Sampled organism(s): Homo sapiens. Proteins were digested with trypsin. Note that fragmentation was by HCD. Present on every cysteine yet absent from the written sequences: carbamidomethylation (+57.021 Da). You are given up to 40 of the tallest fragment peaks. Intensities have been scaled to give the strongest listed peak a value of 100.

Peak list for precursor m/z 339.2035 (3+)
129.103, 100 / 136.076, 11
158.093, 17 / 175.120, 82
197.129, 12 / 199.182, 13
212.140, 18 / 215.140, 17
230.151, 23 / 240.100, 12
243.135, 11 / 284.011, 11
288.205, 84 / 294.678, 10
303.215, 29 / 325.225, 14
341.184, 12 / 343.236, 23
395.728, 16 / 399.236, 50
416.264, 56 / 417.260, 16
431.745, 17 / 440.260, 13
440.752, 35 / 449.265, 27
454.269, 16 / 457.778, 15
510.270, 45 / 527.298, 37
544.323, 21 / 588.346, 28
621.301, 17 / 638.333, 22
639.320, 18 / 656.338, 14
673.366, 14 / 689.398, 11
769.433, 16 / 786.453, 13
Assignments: [(158.09, "y1-17"), (175.12, "y1"), (212.14, "b2-18"), (215.14, "internal LE-28"), (230.15, "b2"), (243.14, "internal LE"), (288.21, "y2"), (325.23, "b3-18"), (343.24, "b3"), (399.24, "y3-17"), (416.26, "y3"), (449.27, "y7-17^2"), (454.27, "b4-18"), (457.78, "y7^2"), (527.30, "y4-17"), (544.32, "y4"), (656.34, "y5-17"), (673.37, "y5"), (786.45, "y6")]
Peptide: TKLEQQLR
Reliability: very high
Other contenders: none
Modified residues: none
Calculated monoisotopic mass: 1014.5822 Da
Error: +6.4 ppm
Intensity explained: 54%
Cleavages seen: 7 of 7
Source protein: Phosphatidylinositol 3-kinase regulatory subunit beta (PIK3R2, O00459)
Residues: 540-547
Order taken from the database: none